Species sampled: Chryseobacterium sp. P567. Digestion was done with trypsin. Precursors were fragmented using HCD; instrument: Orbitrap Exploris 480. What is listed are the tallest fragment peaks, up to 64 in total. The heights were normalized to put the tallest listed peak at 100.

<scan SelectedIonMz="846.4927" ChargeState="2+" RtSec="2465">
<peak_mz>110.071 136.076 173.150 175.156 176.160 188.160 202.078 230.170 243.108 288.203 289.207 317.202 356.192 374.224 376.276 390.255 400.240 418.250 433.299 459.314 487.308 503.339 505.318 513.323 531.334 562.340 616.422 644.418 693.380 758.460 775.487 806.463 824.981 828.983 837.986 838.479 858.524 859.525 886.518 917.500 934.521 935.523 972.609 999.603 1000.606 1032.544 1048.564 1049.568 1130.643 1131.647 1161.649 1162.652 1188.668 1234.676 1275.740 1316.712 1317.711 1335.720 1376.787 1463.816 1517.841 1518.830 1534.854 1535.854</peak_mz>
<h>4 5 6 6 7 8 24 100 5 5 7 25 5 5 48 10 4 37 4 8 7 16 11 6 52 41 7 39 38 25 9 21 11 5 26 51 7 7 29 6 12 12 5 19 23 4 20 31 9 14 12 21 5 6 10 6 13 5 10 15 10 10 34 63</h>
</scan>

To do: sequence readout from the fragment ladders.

Precursor m/z 846.4927 at 2+ works out to 1690.971 Da neutral mass.

y series from the C-terminal end, starting value H2O + H+ (19.018):
y1 376.276: +357.258 = K(+229.16)
y2 505.318: +129.042 = E
y3 562.340: +57.022 = G
y4 693.380: +131.040 = M
y5 806.463: +113.083 = L/I
y6 934.521: +128.058 = Q
y7 1048.564: +114.043 = N
y8 1161.649: +113.085 = L/I
Going from the last y ion to the whole peptide (MH+): 530.33 = an open gap

Reading from the N-terminal end, the b series starts at a proton (1.007):
b1 317.202: +316.195 = S with the terminal +229.16
b2 418.250: +101.048 = T
b3 531.334: +113.084 = L/I
b4 644.418: +113.084 = L/I
b5 758.460: +114.042 = N
b6 886.518: +128.058 = Q
b7 999.603: +113.085 = L/I
b8 1130.643: +131.040 = M
b ion 1316.712: +186.069 = possibly W, or A + D, or E + G (order not shown)
Remainder from the last b ion to MH+ minus water: 357.26 = K(+229.16)

[TMT6plex]-STLLNQLMGEK[TMT6plex] is the matched peptide, and its calculated mass is 1690.969 Da. Telling L from I takes more than these masses.

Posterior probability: 99%
Annotation: 230.17 (intact tag) | 531.33 (b3) | 376.28 (y1) | 562.34 (y3) | 644.42 (b4) | 693.38 (y4) | 418.25 (b2) | 886.52 (b6) | 837.99 (parent-NH3 2+) | 758.46 (b5) | 317.20 (b1) | 1000.61 (b7 iso1) | 806.46 (y5) | 1048.56 (y7) | 999.60 (b7) | 503.34 (a3) | 935.52 (y6 iso1) | 1161.65 (y8) | 934.52 (y6) | 505.32 (y2) | 390.26 (a2) | 1130.64 (b8) | 859.53 (a6 iso1) | 858.52 (a6) | 289.21 (a1) | 616.42 (a4) | 487.31 (y2-H2O) | 917.50 (y6-NH3) | 1316.71 (b10) | 513.32 (b3-H2O) | 243.11 (internal NQ) | 356.19 (internal LNQ) | 400.24 (b2-H2O)